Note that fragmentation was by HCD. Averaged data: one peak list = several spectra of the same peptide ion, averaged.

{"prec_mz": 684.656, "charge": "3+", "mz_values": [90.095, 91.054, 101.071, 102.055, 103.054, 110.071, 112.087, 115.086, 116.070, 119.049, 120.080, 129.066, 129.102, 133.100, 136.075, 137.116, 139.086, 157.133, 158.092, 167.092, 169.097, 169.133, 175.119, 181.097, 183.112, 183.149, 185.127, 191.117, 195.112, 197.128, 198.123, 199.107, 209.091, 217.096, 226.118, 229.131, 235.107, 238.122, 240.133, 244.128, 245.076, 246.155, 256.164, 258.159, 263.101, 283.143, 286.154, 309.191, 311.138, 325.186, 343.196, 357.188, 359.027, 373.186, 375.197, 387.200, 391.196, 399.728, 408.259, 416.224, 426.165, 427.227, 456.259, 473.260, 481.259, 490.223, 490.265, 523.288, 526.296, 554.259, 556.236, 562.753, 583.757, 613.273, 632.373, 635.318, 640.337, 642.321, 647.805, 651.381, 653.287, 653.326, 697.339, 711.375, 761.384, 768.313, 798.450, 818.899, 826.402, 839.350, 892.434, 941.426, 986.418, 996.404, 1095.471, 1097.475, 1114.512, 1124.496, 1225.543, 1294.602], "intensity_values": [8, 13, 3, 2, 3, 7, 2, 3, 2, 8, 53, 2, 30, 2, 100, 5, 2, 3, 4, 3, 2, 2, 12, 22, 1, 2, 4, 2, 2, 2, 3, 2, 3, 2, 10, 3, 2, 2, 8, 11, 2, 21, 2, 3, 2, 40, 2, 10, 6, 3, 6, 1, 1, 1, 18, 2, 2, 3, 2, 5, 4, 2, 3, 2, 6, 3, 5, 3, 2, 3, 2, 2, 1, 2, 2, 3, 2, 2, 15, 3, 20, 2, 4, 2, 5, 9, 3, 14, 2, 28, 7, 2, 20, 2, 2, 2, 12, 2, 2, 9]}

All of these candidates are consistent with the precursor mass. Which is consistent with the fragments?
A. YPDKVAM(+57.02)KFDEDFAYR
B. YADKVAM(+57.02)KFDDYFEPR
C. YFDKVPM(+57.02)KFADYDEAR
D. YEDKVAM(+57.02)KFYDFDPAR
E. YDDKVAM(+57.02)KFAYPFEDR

C = YFDKVPM(+57.02)KFADYDEAR.

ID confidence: almost certain
Annotation: y1 175.119, y2 246.155, y3 375.197, y4 490.223, y5 653.287, y6 768.313, y7 839.350, y8 986.418, y9 1114.512, b2 311.138, b3 426.165, b4 554.259, b5 653.326, y1-NH3 158.092, y2-NH3 229.131, y3-H2O 357.188, b5-H2O 635.318, a2 283.143, internal VP-CO 169.133, internal VP 197.128, internal FD-CO 235.107, internal DK 244.128, internal DE 245.076, internal FD 263.101, internal DKV 343.196, internal FDK 391.196, internal FDKV 490.265, imm. E 102.055, imm. R-NH3 112.087, imm. F 120.080, imm. Y 136.075